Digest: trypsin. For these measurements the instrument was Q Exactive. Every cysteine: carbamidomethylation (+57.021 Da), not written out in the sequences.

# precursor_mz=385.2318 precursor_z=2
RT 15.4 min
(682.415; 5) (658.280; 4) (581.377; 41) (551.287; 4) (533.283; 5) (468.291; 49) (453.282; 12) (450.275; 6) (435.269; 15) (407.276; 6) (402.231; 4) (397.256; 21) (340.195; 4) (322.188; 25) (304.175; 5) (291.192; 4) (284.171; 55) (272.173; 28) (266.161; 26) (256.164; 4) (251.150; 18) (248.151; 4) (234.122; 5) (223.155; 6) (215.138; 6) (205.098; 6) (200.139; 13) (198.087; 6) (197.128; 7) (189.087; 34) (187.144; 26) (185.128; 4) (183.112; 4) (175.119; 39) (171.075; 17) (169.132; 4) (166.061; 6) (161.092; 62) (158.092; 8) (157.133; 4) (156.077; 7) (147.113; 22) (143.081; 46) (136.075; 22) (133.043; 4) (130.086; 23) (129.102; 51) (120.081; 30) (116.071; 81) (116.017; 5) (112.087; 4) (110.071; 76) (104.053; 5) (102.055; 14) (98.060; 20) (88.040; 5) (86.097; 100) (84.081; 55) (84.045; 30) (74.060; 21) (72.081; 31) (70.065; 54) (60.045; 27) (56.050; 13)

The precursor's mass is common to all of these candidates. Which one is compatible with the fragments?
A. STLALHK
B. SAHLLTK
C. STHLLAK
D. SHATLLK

A = STLALHK.

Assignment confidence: 0.99
Peak identities:
a1: 60.045
imm T: 74.060
imm K-NH3: 84.081
imm L/I: 86.097
imm H: 110.071
y1-H2O: 129.102
y1-NH3: 130.086
y1: 147.113
a2: 161.092
b2-H2O: 171.075
b2: 189.087
y2-H2O: 266.161
y2: 284.171
y5^2: 291.192
internal-ALH: 322.188
y3: 397.256
internal-LALH: 435.269
y4: 468.291
y5: 581.377